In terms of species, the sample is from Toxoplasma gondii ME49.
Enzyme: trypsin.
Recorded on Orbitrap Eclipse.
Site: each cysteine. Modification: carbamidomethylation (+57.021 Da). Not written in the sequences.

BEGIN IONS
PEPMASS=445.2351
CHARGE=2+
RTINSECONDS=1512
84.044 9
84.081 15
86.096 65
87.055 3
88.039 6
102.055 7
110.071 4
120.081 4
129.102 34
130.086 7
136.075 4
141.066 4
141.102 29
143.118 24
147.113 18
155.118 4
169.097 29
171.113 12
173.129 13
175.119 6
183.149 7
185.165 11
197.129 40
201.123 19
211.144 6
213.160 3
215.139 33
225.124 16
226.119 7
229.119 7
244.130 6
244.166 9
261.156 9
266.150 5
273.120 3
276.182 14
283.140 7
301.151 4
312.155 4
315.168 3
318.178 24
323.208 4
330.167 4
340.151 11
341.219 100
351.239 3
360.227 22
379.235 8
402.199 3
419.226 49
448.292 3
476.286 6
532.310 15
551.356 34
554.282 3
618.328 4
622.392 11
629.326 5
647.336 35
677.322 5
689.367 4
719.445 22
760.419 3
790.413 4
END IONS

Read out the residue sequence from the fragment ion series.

Since the precursor at m/z 445.2351 has charge 2+, its neutral mass is 888.456 Da.

With water plus a proton (19.018) as the starting point, the y ladder from the C-terminus reads:
y1 147.113: +128.095 = K
y2 261.156: +114.043 = N
y3 318.178: +57.022 = G
y4 419.226: +101.048 = T
y5 532.310: +113.084 = L/I
y6 647.336: +115.026 = D
y7 760.419: +113.083 = L/I
MH+ exceeds the last y ion by 129.04, corresponding to E

The peptide assignment is ELDLTGNK, for which the calculated mass is 888.455 Da. Caveat: nothing in these steps tells L from I.

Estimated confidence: 0.99
Peak identities:
147.113  y1+ +K
261.156  y2+ +N
318.178  y3+ +G
419.226  y4+ +T
532.310  y5+ +L
647.336  y6+ +D
760.419  y7+ +L
129.102  y1-H2O+
130.086  y1-NH3+
244.130  y2-NH3+
301.151  y3-NH3+
402.199  y4-NH3+
315.168  y6-H2O++
225.124  b2-H2O+
340.151  b3-H2O+
554.282  b5-H2O+
102.055  a1+
215.139  a2+
330.167  a3+
273.120  int TGN
84.044  imm. E-H2O
84.081  imm. K-NH3
86.096  imm. L/I
87.055  imm. N
88.039  imm. D
Likely also present: VAPAPIPPK (2+, m/z 445.28): b2+ 171.113, y2+ 244.166, y3+ 341.219, y5+ 551.356, y6+ 622.392, y7+ 719.445